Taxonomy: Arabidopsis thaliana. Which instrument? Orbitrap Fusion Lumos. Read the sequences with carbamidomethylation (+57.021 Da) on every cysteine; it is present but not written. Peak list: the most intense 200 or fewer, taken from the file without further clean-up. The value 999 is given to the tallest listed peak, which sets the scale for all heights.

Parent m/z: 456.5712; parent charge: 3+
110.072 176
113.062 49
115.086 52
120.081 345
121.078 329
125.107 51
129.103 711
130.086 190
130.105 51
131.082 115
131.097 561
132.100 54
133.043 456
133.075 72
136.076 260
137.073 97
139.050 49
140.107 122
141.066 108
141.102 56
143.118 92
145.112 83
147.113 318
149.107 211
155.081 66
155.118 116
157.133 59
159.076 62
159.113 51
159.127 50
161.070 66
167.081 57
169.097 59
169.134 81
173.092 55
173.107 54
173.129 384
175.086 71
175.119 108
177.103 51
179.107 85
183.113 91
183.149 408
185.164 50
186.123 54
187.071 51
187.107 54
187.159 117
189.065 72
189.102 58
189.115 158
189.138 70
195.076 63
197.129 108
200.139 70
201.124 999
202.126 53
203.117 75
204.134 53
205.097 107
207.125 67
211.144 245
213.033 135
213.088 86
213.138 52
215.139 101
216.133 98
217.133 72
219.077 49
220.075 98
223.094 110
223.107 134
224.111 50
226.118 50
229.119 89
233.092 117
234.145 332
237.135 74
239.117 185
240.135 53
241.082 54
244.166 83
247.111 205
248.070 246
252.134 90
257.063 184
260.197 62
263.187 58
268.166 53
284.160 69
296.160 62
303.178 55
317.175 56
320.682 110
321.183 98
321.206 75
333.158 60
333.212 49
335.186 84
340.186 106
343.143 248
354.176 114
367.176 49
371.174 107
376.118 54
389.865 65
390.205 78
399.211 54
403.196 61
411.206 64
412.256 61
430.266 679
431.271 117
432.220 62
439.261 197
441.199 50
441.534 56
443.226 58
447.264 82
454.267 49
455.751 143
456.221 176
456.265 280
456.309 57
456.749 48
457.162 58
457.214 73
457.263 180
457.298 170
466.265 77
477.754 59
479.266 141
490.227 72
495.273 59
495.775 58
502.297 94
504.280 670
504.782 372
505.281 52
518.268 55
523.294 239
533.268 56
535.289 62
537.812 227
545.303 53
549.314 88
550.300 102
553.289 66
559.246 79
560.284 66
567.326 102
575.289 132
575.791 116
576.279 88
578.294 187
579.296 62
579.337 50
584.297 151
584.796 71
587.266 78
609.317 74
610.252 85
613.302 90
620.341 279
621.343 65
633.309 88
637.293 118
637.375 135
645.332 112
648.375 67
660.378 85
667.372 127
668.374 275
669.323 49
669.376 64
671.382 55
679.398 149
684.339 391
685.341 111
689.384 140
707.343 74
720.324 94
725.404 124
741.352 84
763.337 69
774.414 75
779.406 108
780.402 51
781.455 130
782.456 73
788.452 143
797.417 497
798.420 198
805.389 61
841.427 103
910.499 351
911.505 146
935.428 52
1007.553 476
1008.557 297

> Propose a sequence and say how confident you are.
LSCPLETHPVSK (99%)

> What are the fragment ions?
201.12: b2, 129.10: y1-18, 430.27: y4, 504.28: y9(2+), 797.42: y7, 1007.55: y9, 133.04: immonium C(cam), 173.13: a2, 504.78: y9(2+) 13C, 910.50: y8, 234.15: y2, 147.11: y1, 1008.56: y9 13C, 668.37: y6, 343.14: b3-18, 798.42: y7 13C, 130.09: y1-17, 578.29: internal-PLETH, 110.07: immonium H, 584.30: y10(2+), 911.51: y8 13C, 575.29: y10-18(2+), 431.27: y4 13C, 575.79: y10-18(2+) 13C, 779.41: y7-18, 371.17: internal-CPL, 340.19: internal-PLE, 550.30: y5-17, 567.33: y5, 216.13: y2-18, 183.11: b2-18, 549.31: y5-18, 390.21: y7-18(2+), 584.80: y10(2+) 13C, 284.16: internal-PVS, 207.13: y4-17(2+), 389.87: y10(3+), 669.38: y6 13C, 579.30: internal-PLETH 13C, 412.26: y4-18, 333.16: a3, 495.27: y9-18(2+), 495.78: y9-18(2+) 13C, 399.21: y7(2+), 202.13: b2 13C, 505.28: y9(2+) 13C2, 130.11: y1-18 13C, 780.40: y7-18 13C, 333.21: y3